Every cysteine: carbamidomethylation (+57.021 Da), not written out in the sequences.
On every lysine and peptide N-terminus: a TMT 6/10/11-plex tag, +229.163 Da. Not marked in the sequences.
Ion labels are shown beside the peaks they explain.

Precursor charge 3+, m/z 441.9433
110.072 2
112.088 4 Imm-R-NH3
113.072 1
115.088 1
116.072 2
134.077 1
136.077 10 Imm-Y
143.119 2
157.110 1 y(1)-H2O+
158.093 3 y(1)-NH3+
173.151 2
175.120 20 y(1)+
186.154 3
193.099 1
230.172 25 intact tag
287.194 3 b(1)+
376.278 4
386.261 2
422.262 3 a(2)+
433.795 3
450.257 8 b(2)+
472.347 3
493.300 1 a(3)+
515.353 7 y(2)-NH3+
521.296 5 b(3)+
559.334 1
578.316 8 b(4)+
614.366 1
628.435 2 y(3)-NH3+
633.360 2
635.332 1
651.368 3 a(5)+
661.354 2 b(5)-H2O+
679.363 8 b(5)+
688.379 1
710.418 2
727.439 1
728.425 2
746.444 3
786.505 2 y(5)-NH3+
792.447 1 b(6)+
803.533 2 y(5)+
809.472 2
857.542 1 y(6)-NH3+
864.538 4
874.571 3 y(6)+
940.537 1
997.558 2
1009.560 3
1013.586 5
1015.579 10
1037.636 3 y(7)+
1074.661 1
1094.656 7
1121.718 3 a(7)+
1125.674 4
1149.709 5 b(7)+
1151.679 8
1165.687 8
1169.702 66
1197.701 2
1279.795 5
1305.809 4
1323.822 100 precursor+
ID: GYAGTIKR [firm, 99%]
PTMs: only the fixed ones
Chemical formula: C54[13C]8H104N14[15N]2O15
Theoretical neutral mass: 1322.8076 Da
Precursor error: +0.3 ppm
Protein match: Large ribosomal subunit protein uL3 (rplC, Q0K619)
Protein positions: 120-127
Taxon: Cupriavidus necator
Measured neutral mass: 1322.808 Da
Order not fixed by the main ion series: none

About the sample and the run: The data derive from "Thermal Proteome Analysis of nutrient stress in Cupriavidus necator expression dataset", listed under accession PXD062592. The specimen is from Cupriavidus necator H16. Experimental condition: strain: H16; material: cells. For digestion, trypsin was used. The peptides were measured on Q Exactive. These are deconvoluted peaks, so an ion of higher charge, the precursor included, can appear at its 1+ m/z.